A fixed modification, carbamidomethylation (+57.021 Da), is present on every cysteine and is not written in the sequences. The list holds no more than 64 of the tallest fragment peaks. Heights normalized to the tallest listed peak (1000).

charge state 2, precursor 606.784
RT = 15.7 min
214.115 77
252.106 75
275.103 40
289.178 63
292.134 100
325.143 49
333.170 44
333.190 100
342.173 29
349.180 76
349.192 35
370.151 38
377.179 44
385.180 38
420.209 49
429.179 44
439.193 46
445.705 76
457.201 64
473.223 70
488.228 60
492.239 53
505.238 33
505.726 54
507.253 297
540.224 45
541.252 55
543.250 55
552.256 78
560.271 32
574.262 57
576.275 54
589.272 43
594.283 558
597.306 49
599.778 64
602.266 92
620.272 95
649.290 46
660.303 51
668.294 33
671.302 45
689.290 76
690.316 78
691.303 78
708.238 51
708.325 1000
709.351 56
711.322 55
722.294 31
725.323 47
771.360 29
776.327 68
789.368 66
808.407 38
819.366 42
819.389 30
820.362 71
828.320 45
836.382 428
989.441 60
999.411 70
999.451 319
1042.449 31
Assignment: GGVYQNSSSTGR (confidence 99%)
Intensity explained: 58%
Bonds covered: 6 of 11
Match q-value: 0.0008
Source protein: TonB-dependent Receptor Plug Domain (SAMN05444388_10978, A0A1M5S0F2)
Precursor neutral mass: 1211.553 Da
Stretches of unproven order: G1-V3, T10-R12
Peaks accounted for:
708.325 y7
594.283 y6
836.382 y8
999.451 y9
507.253 y5
333.190 y3
602.266 b6-NH3
690.316 y7-H2O
691.303 y7-NH3
214.115 b3
689.290 b7-NH3
776.327 b8-NH3
541.252 y10-NH3(2+)
576.275 y6-H2O
377.179 b4
819.366 y8-NH3
505.238 b5

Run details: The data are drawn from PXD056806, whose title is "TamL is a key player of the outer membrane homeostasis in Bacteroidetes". The sample comes from Flavobacterium johnsoniae. Sample details: medium: CYE medium. The protein sample was treated with trypsin for digestion. The measurements were made on timsTOF Pro.